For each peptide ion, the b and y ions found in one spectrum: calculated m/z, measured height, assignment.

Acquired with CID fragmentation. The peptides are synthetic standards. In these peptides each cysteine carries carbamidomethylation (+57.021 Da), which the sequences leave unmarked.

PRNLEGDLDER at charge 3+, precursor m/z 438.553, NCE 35
[
127.584 = 1 b2(2+)
175.119 = 10 y1
184.606 = 2 b3(2+)
210.098 = 1 y3(2+)
241.148 = 19 b4(2+)
254.161 = 7 b2
266.640 = 17 y4(2+)
304.162 = 75 y2
305.669 = 100 b5(2+)
324.153 = 6 y5(2+)
334.180 = 15 b6(2+)
352.664 = 12 y6(2+)
368.204 = 13 b3
391.693 = 85 b7(2+)
417.185 = 8 y7(2+)
419.188 = 91 y3
448.235 = 22 b8(2+)
473.727 = 2 y8(2+)
481.288 = 21 b4
505.749 = 70 b9(2+)
530.749 = 3 y9(2+)
532.273 = 44 y4
570.270 = 10 b10(2+)
608.799 = 4 y10(2+)
610.331 = 35 b5
647.299 = 14 y5
667.352 = 9 b6
704.321 = 60 y6
782.379 = 18 b7
833.364 = 3 y7
895.463 = 1 b8
946.448 = 1 y8
1010.490 = 1 b9
]

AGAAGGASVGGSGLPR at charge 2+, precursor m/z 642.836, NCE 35
[
200.103 = 4 b3
271.140 = 9 b4
272.172 = 66 y2
328.162 = 9 b5
385.183 = 25 b6
385.256 = 25 y3
415.230 = 1 y9(2+)
442.277 = 28 y4
456.220 = 24 b7
479.259 = 3 y11(2+)
507.770 = 6 y12(2+)
529.309 = 18 y5
543.252 = 26 b8
543.289 = 26 y13(2+)
578.807 = 5 y14(2+)
586.331 = 45 y6
607.318 = 11 y15(2+)
642.321 = 1 b9
643.352 = 1 y7
699.342 = 13 b10
742.421 = 53 y8
756.363 = 5 b11
829.453 = 100 y9
843.396 = 8 b12
900.417 = 32 b13
900.490 = 32 y10
957.511 = 34 y11
1013.501 = 48 b14
1014.533 = 84 y12
1085.570 = 4 y13
1110.554 = 2 b15
1156.607 = 1 y14
1213.628 = 1 y15
]

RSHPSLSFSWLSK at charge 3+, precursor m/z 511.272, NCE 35
[
147.113 = 1 y1
174.118 = 1 y3(2+)
191.103 = 3 b3(2+)
234.145 = 6 y2
239.630 = 2 b4(2+)
244.140 = 3 b2
267.158 = 1 y4(2+)
283.146 = 20 b5(2+)
339.688 = 6 b6(2+)
347.229 = 3 y3
381.199 = 100 b3
383.204 = 13 b7(2+)
384.208 = 2 y6(2+)
427.724 = 2 y7(2+)
456.738 = 2 b8(2+)
478.252 = 2 b4
484.266 = 3 y8(2+)
500.254 = 5 b9(2+)
533.308 = 5 y4
565.284 = 4 b5
576.308 = 68 y10(2+)
593.294 = 4 b10(2+)
620.340 = 17 y5
644.838 = 2 y11(2+)
649.836 = 9 b11(2+)
678.368 = 5 b6
688.354 = 1 y12(2+)
693.352 = 6 b12(2+)
765.400 = 2 b7
767.409 = 19 y6
854.441 = 34 y7
912.469 = 1 b8
967.525 = 20 y8
999.501 = 1 b9
1054.557 = 5 y9
1151.609 = 1 y10
1185.580 = 1 b10
1298.664 = 1 b11
]

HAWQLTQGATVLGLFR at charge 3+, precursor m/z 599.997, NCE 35
[
175.119 = 8 y1
209.103 = 1 b2
262.124 = 2 b4(2+)
303.192 = 1 y5(2+)
322.187 = 12 y2
352.726 = 1 y6(2+)
369.190 = 9 b6(2+)
395.183 = 1 b3
403.250 = 8 y7(2+)
433.219 = 2 b7(2+)
435.271 = 13 y3
438.769 = 1 y8(2+)
461.730 = 6 b8(2+)
467.279 = 2 y9(2+)
492.293 = 88 y4
497.249 = 11 b9(2+)
523.241 = 5 b4
531.309 = 8 y10(2+)
547.773 = 16 b10(2+)
605.377 = 33 y5
636.325 = 13 b5
638.375 = 1 y12(2+)
653.849 = 100 b12(2+)
682.359 = 26 b13(2+)
702.404 = 1 y13(2+)
704.445 = 9 y6
737.373 = 4 b6
738.902 = 28 b14(2+)
805.493 = 10 y7
830.962 = 1 y15(2+)
865.432 = 5 b7
876.530 = 1 y8
922.453 = 1 b8
933.552 = 5 y9
993.490 = 2 b9
1061.610 = 1 y10
1094.538 = 1 b10
1193.606 = 1 b11
1363.712 = 1 b13
]

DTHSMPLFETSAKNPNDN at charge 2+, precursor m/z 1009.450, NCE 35
[
354.141 = 2 b3
362.131 = 1 y3
441.173 = 11 b4
459.183 = 15 y4
545.244 = 1 y10(2+)
572.213 = 13 b5
573.226 = 12 y5
580.258 = 1 b10(2+)
659.293 = 1 b12(2+)
669.266 = 2 b6
675.320 = 1 y12(2+)
701.321 = 10 y6
723.340 = 3 b13(2+)
772.358 = 6 y7
780.362 = 4 b14(2+)
782.350 = 7 b7
789.367 = 1 y14(2+)
828.888 = 5 b15(2+)
832.883 = 2 y15(2+)
859.390 = 9 y8
885.909 = 17 b16(2+)
901.412 = 24 y16(2+)
929.419 = 13 b8
943.423 = 100 b17(2+)
951.936 = 41 y17(2+)
960.438 = 16 y9
1058.461 = 13 b9
1089.481 = 9 y10
1159.509 = 7 b10
1236.549 = 9 y11
1246.541 = 4 b11
1317.578 = 11 b12
1349.633 = 3 y12
1445.673 = 21 b13
1446.686 = 61 y13
1559.716 = 11 b14
1577.726 = 6 y14
1656.769 = 1 b15
1664.758 = 7 y15
1770.812 = 1 b16
]